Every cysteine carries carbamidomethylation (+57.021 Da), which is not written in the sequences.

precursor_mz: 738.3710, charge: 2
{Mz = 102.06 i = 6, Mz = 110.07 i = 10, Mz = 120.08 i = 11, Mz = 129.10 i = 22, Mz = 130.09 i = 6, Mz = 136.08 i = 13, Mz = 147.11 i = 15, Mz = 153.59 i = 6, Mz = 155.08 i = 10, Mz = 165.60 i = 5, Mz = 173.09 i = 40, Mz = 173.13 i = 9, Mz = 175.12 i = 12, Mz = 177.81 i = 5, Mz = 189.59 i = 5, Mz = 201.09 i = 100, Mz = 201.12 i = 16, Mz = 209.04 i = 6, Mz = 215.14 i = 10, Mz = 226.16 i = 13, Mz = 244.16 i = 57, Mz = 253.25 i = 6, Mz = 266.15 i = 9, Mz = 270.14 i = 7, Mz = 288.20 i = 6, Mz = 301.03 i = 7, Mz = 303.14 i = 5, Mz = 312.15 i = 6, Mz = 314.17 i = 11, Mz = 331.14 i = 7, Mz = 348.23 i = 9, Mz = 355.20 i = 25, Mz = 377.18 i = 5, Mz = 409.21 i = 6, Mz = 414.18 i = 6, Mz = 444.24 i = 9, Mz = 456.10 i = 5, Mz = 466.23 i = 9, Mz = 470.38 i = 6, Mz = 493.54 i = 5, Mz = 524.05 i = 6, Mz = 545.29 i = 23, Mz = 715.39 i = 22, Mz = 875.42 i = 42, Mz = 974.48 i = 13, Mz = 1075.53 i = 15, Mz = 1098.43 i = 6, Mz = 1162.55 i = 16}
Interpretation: AELSTVCGITAEPK (prob. 99%)
Calculated mass: 1474.7337 Da
Mass error: -4.3 ppm
Share of listed intensity explained: 71%
Bond coverage: 10 of 13
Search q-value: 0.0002
From protein: Coproporphyrinogen III oxidase (hemY, A0A0K2G9A8)
Location: 399-412
Protein's organism: Nitrospira moscoviensis
Order not shown by the fragments: A1-E2, G8-I9, A11-E12
Fragment assignments:
| m/z | ion |
|---|---|
| 201.09 | b2 |
| 244.16 | y2 |
| 875.42 | y8 |
| 173.09 | a2 |
| 355.20 | y3-H2O |
| 545.29 | y5 |
| 129.10 | y1-H2O |
| 715.39 | y7 |
| 1162.55 | y11 |
| 201.12 | internal LS |
| 147.11 | y1 |
| 1075.53 | y10 |
| 974.48 | y9 |
| 226.16 | y2-H2O |
| 314.17 | b3 |
| 215.14 | internal IT |
| 173.13 | internal LS-CO |
| 444.24 | y4 |
| 331.14 | internal CGI |
| 130.09 | y1-NH3 |
| 102.06 | imm E |

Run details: Sample: Nitrospira moscoviensis. Recorded for this sample: run type: fraction series; strain: M-1; genome: NZ_CP011801.1; material: cells; medium: NOB mineral salts medium with nitrite; setting: membrane bioreactor, steady state; extract: soluble protein fraction, high pH reversed-phase fractionated; fraction: high pH fraction 3. The proteins had been digested by trypsin. Acquisition was done on Q Exactive.